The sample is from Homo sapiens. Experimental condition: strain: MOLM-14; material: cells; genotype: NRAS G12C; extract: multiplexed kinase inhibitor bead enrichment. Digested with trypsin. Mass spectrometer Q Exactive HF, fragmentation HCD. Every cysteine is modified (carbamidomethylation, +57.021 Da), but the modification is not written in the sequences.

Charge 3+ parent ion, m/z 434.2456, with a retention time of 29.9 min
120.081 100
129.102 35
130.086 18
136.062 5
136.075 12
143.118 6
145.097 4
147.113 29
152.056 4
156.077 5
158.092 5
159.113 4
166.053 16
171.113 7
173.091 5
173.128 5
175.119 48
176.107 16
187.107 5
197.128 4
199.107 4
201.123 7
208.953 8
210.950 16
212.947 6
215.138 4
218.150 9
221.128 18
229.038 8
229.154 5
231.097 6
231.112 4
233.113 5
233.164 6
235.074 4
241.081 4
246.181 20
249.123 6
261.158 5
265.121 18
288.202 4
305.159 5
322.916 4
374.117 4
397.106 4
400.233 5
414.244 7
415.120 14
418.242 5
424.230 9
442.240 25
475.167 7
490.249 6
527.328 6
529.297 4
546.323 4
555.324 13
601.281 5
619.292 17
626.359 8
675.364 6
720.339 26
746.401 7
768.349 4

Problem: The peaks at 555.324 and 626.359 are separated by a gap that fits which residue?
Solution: gap=71.035; residue=alanine (A); residue mass=71.037

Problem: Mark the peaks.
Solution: y1-H2O = 129.102, y1-NH3 = 130.086, y1 = 147.113, y3++ = 159.113, y2-NH3 = 201.123, y2 = 218.150, a4 = 414.244, b4-H2O = 424.230, b4 = 442.240, a5 = 527.328, y5-NH3 = 529.297, y5 = 546.323, b5 = 555.324, b6 = 626.359, y6 = 675.364, y7 = 746.401

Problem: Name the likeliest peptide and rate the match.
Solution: RPSTIAEQTVAK, 0.99

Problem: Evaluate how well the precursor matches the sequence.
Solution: The calculated m/z is 434.2455, so the error is +0.2 ppm.

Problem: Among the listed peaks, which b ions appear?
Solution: b4, b5 and b6.

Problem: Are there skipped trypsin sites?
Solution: No site was missed.